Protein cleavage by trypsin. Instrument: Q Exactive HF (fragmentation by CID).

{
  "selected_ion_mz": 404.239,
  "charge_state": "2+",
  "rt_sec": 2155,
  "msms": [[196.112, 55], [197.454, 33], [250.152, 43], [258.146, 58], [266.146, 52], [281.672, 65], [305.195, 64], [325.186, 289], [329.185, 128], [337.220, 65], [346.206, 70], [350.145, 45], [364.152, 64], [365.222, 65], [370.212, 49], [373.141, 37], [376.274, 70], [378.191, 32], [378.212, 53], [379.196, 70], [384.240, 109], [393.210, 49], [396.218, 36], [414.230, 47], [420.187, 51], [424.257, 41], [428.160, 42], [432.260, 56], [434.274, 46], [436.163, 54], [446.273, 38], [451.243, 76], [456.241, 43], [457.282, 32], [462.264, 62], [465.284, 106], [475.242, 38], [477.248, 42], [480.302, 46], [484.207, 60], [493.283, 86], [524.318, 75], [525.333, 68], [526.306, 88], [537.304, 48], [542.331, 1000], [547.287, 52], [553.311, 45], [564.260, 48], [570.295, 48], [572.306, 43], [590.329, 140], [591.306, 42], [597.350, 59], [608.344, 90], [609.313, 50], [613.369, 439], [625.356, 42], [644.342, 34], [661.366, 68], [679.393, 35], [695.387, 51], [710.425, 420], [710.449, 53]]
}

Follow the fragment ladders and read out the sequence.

A neutral mass of 806.463 Da follows from the precursor at m/z 404.239 with charge 2+.

Starting from water plus a proton (19.018), the y series reads from the C-terminus:
y ion 346.206: +327.188 = residues not identified by this step
y ion 542.331: +196.125 = a gap (could be P + V, in either order)
y ion 613.369: +71.038 = A
y ion 710.425: +97.056 = P
MH+ - last y ion: 97.05 = P

The b-ion series, read from the N-terminus, with a start of 1.007 (one proton):
b ion 266.146: +265.139 = a gap (could be H + K, in either order)
b ion 462.264: +196.118 = a gap (could be P + V, in either order)
b ion 590.329: +128.065 = Q
b ion 661.366: +71.037 = A
The gap from the last b ion to the whole peptide (MH+, less water) is 128.09, which corresponds to K

From these steps alone: PPA[196.118 Da]QAK.

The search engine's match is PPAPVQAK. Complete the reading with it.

PV weighs 196.121, for the gap of 196.118.
Calculated mass 806.465 Da; observed 806.463 Da.

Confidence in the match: 99%
Interpreted peaks:
346.21: y3+
542.33: y5+
613.37: y6+
710.43: y7+
266.15: b3+
462.26: b5+
590.33: b6+
661.37: b7+
329.19: y3-NH3+
644.34: b7-NH3+
434.27: a5+
325.19: internal PVQ